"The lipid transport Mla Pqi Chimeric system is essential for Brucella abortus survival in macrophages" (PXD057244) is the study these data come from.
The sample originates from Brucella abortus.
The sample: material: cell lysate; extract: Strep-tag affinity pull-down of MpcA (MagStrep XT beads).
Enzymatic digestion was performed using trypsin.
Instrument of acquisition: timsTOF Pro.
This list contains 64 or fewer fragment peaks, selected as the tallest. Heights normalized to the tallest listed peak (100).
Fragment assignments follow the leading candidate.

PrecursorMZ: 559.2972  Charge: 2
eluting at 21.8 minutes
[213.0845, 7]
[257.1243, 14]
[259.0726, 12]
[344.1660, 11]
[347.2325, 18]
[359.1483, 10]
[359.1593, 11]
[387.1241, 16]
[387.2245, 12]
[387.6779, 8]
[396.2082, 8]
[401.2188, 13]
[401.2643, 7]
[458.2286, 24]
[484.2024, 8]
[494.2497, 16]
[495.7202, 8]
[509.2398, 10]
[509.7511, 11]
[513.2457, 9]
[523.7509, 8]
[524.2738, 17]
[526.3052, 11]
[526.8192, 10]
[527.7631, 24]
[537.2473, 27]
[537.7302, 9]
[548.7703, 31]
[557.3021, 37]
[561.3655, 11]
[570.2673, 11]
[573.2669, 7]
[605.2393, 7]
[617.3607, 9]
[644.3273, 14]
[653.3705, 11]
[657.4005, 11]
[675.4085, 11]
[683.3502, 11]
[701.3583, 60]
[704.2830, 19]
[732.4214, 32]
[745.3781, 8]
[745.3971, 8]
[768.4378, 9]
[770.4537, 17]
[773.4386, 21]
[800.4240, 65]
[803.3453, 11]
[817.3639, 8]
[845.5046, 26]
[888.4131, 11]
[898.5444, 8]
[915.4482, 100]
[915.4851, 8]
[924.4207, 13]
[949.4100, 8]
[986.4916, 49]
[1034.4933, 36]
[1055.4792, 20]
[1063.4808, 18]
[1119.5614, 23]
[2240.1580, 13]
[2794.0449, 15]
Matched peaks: {"458.2286": "b9++", "557.3021": "b5+", "644.3273": "b6+", "683.3502": "b7-H2O+", "701.3583": "b7+", "800.4240": "b8+", "915.4482": "b9+", "986.4916": "b10+"}
Peptide call: IRTGESGVDAI, probability 99%
Precursor error: +2.1 ppm
Backbone bonds with an ion: 6 of 10
Source protein: Nitrogen regulatory protein P-II (glnB, Q57DC4)
Species: Brucella abortus
Order taken from the database: I1-E5